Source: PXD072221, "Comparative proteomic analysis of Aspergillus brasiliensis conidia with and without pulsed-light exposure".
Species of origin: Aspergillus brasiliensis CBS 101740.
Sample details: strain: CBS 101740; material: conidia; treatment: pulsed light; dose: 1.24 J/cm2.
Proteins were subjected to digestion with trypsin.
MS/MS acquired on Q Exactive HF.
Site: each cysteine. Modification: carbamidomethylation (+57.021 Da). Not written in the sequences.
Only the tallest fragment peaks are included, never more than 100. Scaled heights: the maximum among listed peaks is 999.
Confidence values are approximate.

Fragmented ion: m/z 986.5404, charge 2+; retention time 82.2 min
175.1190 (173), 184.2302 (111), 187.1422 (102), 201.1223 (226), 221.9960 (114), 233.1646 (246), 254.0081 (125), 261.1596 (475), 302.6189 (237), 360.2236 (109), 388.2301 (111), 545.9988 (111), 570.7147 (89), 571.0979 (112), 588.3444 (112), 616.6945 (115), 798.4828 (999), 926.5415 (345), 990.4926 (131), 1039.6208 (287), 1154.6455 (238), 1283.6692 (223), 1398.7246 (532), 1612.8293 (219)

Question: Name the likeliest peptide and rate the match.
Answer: FLVTLDEDLQPLTVNVR
Conf.: 99%

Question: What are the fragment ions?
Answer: 798.4828: y7, 1398.7246: y12, 261.1596: b2, 926.5415: y8, 1039.6208: y9, 233.1646: a2, 1154.6455: y10, 201.1223: internal-VT, 175.1190: y1, 588.3444: y5, 388.2301: y3, 360.2236: b3

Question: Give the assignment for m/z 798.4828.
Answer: The identity of the m/z 798.4828 peak is y7: the last 7 residues (PLTVNVR), charge 1+.